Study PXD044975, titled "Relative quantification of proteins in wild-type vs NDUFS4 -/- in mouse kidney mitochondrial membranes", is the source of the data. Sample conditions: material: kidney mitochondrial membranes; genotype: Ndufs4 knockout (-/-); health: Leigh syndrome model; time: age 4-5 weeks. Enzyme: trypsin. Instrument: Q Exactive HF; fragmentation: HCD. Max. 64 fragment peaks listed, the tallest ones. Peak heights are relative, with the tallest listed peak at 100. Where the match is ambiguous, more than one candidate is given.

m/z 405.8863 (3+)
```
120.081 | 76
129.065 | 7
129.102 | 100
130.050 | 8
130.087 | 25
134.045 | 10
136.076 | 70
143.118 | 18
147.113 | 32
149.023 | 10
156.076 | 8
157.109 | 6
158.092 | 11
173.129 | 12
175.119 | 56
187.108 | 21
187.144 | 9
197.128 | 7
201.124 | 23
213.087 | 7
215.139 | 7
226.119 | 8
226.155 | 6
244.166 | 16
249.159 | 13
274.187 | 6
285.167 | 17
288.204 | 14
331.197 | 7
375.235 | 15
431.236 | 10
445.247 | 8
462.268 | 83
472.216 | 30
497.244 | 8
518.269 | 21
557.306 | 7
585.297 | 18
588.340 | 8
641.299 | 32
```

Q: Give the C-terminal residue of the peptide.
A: R, arginine.

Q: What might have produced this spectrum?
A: {"RQPDSGISSIR": "99%"}

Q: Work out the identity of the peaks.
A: {"175.12": "y1 +R", "288.20": "y2 +I", "375.24": "y3 +S", "462.27": "y4 +S", "285.17": "b2 +RQ", "497.24": "b4 +PD", "641.30": "b6 +SG", "157.11": "y1-H2O", "158.09": "y1-NH3"}

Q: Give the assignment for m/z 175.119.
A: The signal at m/z 175.119 is annotated y1: the last residue (R), charge 1+.